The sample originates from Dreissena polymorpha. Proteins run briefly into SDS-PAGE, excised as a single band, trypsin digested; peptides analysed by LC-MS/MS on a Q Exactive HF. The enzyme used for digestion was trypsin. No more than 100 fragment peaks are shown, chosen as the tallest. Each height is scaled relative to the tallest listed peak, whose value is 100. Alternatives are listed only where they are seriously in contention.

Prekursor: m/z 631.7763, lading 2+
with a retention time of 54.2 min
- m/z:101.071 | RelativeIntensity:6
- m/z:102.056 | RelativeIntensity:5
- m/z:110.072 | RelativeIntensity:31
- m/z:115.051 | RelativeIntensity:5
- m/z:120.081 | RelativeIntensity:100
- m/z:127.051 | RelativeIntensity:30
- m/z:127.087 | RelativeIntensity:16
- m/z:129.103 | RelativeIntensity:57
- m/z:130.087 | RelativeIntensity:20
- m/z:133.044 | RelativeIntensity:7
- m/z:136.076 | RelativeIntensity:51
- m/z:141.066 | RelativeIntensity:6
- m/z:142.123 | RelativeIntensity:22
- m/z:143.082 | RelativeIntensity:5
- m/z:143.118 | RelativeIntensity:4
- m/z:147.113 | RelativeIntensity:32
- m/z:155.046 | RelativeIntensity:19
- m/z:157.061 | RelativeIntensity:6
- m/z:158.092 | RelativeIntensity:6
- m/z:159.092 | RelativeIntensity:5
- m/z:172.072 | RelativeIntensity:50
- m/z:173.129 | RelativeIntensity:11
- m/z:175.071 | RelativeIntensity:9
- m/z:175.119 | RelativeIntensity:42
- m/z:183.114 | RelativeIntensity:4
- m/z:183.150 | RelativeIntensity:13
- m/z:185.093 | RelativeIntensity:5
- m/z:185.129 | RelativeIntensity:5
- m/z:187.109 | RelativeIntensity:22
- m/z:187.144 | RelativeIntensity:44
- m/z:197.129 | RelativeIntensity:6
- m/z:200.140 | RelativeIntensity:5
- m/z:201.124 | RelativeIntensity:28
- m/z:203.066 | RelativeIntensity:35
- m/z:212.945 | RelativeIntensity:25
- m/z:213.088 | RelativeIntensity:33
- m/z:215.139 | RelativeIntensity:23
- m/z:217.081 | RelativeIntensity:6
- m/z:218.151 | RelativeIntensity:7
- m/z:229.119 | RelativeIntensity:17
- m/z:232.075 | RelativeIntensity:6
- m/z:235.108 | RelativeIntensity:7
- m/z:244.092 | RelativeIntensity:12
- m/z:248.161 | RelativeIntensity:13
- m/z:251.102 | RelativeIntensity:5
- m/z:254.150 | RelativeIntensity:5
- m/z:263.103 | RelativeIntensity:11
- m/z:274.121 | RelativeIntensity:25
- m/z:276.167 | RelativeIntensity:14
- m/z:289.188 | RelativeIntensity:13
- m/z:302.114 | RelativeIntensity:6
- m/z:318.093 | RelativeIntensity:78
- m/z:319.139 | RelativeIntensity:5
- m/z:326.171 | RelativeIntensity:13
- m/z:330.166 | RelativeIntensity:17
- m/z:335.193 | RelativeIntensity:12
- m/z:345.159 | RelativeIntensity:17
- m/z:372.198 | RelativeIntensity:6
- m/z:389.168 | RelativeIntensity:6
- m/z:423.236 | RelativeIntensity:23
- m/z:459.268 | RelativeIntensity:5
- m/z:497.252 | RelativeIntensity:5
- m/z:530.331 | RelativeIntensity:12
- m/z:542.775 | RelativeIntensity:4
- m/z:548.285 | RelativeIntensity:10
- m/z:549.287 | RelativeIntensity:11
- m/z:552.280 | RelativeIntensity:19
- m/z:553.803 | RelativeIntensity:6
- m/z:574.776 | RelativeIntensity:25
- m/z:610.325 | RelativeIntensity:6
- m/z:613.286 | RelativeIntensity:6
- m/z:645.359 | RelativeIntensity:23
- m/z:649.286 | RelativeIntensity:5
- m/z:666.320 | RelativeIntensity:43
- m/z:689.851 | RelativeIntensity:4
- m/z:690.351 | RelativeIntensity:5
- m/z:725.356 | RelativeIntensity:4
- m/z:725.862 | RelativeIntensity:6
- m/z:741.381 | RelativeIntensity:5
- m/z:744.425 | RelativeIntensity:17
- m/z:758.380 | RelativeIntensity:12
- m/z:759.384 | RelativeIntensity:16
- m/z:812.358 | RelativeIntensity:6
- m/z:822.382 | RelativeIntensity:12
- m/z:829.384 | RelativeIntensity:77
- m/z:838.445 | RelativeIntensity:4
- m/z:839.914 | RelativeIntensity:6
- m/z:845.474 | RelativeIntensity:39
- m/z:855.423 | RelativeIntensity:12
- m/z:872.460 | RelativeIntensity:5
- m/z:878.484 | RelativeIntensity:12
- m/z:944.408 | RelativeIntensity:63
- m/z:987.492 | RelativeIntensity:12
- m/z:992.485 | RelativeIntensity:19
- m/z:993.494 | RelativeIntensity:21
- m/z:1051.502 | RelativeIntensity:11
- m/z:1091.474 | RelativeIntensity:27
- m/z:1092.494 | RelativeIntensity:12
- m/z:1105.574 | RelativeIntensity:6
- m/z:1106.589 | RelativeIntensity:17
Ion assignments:
m/z 175.119: y_1 +R
m/z 276.167: y_2 +T
m/z 423.236: y_3 +F
m/z 552.280: y_4 +E
m/z 666.320: y_5 +N
m/z 829.384: y_6 +Y
m/z 944.408: y_7 +D
m/z 1091.474: y_8 +F
m/z 172.072: b_2 +GN
m/z 319.139: b_3 +F
m/z 158.092: y_1-NH3
m/z 649.286: y_5-NH3
m/z 812.358: y_6-NH3
m/z 155.046: b_2-NH3
m/z 302.114: b_3-NH3
m/z 102.056: E immonium
m/z 120.081: F immonium
m/z 136.076: Y immonium
Best match: GNFDYNEFTR 0.99
Mods: none
Chemical formula: C56H75N15O19
Precursor mass error: +1.3 ppm
Explained intensity: 32%
Protein: EF-hand domain-containing protein (DPMN_084397, A0A9D3YE82)
Protein positions: 152-161
Precursor neutral mass: 1261.538 Da
Order not shown by the fragments: G1-N2
Probable second peptide in the scan: ITDIAC[Carbamidomethyl]LLHNKYDSTK/3 at m/z 631.32, with y_1 147.113, b_2 215.139, y_2 248.161, b_3 330.166, y_3 335.193, y_5 613.286, y_6 741.381, y_7 855.423, y_8 992.485